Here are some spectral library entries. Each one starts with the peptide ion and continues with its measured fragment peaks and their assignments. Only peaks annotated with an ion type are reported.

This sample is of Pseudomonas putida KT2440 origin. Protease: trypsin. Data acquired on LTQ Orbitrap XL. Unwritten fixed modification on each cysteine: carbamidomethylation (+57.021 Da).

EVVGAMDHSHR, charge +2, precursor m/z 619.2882
(1009.462,35.3) y9
(910.393,76.8) y8
(782.337,20.3) y6
(651.289,16.6) y5
(610.283,58.4) p-H2O²⁺
(536.267,45.6) y4
(505.234,77.7) y9²⁺
(496.226,4.8) y9-H2O²⁺
(455.700,57.4) y8²⁺
(399.206,4.6) y3
(229.117,76.3) b2
(211.106,4.6) b2-H2O
(201.123,100.0) a2
(175.119,42.2) y1
(110.071,19.2) immonium H
P(correct): 0.99